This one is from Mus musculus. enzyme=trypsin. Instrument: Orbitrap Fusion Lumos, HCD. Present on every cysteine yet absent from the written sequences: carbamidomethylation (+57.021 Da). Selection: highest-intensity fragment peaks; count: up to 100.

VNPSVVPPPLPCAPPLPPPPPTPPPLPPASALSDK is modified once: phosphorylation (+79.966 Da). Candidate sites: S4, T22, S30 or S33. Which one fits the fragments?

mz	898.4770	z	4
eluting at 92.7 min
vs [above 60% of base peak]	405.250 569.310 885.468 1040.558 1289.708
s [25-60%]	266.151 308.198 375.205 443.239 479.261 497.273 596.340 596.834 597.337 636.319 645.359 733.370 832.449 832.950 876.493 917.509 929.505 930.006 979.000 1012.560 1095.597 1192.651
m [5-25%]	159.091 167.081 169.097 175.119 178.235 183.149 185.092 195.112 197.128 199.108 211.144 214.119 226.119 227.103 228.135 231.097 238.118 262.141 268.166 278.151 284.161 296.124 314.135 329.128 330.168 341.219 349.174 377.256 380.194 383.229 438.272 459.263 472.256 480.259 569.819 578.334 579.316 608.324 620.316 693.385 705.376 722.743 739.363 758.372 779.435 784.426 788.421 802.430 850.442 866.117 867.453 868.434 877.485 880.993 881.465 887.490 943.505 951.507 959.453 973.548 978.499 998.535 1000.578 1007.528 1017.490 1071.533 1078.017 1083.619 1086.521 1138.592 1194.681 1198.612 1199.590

The position is T22, as in VNPSVVPPPLPCAPPLPPPPPT[Phospho]PPPLPPASALSDK. The signal assigned to y13^2 at 645.359, y9 at 885.468 and y13 at 1289.708 is compatible with T22 and not with S30. y13^2 at 645.359, y9 at 885.468 and y13 at 1289.708: consistent with T22, not with S33. What is seen for b5 at 497.273, b6 at 596.340 and y19^2 at 978.499 fits T22 and does not fit S4.

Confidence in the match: near certain
Annotated peaks:
mz,ion
214.119,b2
262.141,y2
266.151,int. APP
284.161,int. PSV
308.198,int. PPL
329.128,int. PCA
349.174,y3
380.194,b4-18
383.229,int. PSVV
405.250,int. PPPL
443.239,y9^2
479.261,b5-18
497.273,b5
578.334,b6-18
579.316,b6-17
596.340,b6
596.834,y12^2
597.337,y12^2+i
620.316,y6
636.319,int. PPLPCA
645.359,y13^2
693.385,b7
788.421,y8
832.449,y17-98^2
832.950,y17-98^2+i
867.453,y9-18
868.434,y9-17
880.993,y18-98^2
885.468,y9
887.490,b9
929.505,y19-98^2
930.006,y19-98^2+i
978.499,y19^2
979.000,y19^2+i
998.535,y10
1000.578,b10
1095.597,y11
1192.651,y12
1289.708,y13